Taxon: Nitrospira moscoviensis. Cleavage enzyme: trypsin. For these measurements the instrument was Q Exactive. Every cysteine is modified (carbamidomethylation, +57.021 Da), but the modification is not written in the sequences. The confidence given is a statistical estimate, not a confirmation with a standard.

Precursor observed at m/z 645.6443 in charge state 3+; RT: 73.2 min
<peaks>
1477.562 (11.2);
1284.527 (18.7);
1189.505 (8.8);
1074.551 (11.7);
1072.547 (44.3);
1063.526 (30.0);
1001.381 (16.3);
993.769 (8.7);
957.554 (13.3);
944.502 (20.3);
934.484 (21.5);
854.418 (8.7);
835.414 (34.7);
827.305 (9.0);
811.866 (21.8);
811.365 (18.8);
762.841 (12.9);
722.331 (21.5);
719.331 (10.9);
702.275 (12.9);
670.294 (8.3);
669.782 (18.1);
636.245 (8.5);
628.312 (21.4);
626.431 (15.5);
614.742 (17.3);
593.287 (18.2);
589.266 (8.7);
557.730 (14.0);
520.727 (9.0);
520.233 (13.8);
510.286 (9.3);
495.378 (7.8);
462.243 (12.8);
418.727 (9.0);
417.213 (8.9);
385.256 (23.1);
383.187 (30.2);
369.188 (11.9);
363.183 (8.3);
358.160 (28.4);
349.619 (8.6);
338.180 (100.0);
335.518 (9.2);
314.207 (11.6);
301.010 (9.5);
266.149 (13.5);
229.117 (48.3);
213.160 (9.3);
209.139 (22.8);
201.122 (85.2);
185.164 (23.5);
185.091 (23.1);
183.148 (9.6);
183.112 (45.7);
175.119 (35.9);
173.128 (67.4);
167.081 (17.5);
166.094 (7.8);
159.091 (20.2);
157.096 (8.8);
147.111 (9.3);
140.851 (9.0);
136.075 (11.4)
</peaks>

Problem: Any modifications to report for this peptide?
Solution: No modification to report.

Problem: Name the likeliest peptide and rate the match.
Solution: SLLPSVPSDWRDEDYR (confidence 0.99)

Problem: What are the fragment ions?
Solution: 338.180 (y2); 201.122 (b2); 173.128 (a2); 183.112 (b2-H2O); 175.119 (y1); 811.866 (y13++ iso1); 159.091 (immonium W); 811.365 (y13++); 669.782 (y10++); 520.233 (y7++); 762.841 (y12++); 314.207 (b3); 136.075 (immonium Y); 719.331 (y11++)

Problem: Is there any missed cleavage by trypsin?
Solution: 1, after R11.

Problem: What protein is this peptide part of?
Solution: Indoleamine 2,3-dioxygenase (NITMOv2_0702, A0A0K2G855), residues 62 to 77.